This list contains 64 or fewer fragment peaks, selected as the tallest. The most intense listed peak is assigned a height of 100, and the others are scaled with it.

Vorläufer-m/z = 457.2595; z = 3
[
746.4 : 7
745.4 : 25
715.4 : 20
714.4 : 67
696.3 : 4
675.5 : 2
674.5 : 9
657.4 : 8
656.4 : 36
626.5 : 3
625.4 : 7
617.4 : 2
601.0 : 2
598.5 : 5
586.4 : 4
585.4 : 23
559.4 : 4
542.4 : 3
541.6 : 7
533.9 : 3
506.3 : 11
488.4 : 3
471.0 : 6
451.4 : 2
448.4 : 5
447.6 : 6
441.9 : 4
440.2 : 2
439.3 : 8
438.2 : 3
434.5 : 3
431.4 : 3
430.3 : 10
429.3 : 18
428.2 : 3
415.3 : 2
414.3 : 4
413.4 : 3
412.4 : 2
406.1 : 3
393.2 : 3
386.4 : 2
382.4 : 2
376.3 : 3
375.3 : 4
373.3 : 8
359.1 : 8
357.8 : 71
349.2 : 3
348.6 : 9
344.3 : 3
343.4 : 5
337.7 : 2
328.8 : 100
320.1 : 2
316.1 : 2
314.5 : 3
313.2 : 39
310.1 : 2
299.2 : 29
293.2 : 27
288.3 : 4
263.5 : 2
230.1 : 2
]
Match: (+229.16)-AQPVADEAAIR
Estimated confidence: firm
Molecular formula: C56[13C]4H101N16[15N]O19 | Calculated mass: 1368.7564 Da | Error: +0.2 ppm | Share of listed intensity explained: 38% | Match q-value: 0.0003 | Protein match: Chaperonin GroEL 2 (groEL2, Q5N3T6) | Location: 134-144 | Precursor neutral mass: 1368.757 Da | Order not shown by the fragments: A1-Q2, P3-V4, I10-R11
Peak labels: [(288.3, "y(2)+"), (359.1, "y(3)+"), (430.3, "y(4)+"), (559.4, "y(5)+"), (674.5, "y(6)+"), (337.7, "y(6)++"), (745.4, "y(7)+"), (429.3, "b(2)+"), (625.4, "b(4)+"), (313.2, "b(4)++"), (348.6, "b(5)++"), (506.3, "b(8)++"), (328.8, "y(6)-H2O++"), (431.4, "y(4)+ M+1"), (626.5, "b(4)+ M+1"), (675.5, "y(6)+ M+1"), (746.4, "y(7)+ M+1")]

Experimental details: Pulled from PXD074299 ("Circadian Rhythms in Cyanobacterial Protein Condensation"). Taxonomy: Synechococcus elongatus PCC 7942 = FACHB-805. The study asks how the circadian clock controls glycogen metabolism in the cyanobacterium Synechococcus elongatus PCC 7942, focusing on rhythmic condensation of glycogen synthase GlgA. Cells collected at dawn and dusk were separated into insoluble pellet and soluble supernatant fractions, and their proteomes were compared by TMT-labelled quantitative proteomics. Recorded for this sample: strain: PCC 7942; time: dawn; extract: insoluble pellet fraction. The protease used was trypsin. Instrument: Orbitrap Fusion Lumos, CID. Low-resolution MS/MS; allow 0.5 m/z on fragment masses.